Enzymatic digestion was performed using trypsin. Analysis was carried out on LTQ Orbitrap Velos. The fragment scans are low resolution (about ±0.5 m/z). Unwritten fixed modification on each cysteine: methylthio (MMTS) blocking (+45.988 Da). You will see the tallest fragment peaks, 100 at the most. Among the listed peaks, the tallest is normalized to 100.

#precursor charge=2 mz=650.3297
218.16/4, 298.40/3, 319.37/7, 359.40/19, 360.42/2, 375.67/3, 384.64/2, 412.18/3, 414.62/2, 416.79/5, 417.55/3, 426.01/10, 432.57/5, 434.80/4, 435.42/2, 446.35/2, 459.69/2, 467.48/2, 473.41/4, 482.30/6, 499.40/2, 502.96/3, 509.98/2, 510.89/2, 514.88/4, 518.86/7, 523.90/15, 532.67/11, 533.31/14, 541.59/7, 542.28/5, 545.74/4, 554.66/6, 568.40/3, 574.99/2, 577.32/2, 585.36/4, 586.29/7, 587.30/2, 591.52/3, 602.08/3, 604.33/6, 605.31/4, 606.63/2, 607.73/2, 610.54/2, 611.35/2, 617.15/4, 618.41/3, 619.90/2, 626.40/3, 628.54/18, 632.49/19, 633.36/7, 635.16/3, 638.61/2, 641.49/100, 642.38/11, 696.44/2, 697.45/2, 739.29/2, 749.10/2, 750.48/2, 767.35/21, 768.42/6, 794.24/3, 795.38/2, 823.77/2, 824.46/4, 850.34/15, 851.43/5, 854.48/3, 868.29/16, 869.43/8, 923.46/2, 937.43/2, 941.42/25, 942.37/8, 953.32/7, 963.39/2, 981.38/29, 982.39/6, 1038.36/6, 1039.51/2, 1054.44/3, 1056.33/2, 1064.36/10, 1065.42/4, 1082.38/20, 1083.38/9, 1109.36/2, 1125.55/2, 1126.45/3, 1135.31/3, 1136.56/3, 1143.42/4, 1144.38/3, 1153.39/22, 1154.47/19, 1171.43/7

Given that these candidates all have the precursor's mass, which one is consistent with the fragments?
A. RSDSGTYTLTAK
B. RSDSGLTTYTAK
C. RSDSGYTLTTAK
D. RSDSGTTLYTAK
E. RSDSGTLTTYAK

A

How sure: 0.99
Peak identities:
y2	218.16
y5	533.31
y8	854.48
y9	941.42
y11	1143.42
b6	604.33
b7	767.35
b8	868.29
b9	981.38
b10	1082.38
b11	1153.39
y10-H2O	1038.36
y11-NH3	1126.45
b6-H2O	586.29
b8-H2O	850.34
b9-H2O	963.39
b10-H2O	1064.36
prec-H2O++	641.49
b7 M+1	768.42
b8 M+1	869.43
y9 M+1	942.37
b9 M+1	982.39
b10 M+1	1083.38
y11 M+1	1144.38
b11 M+1	1154.47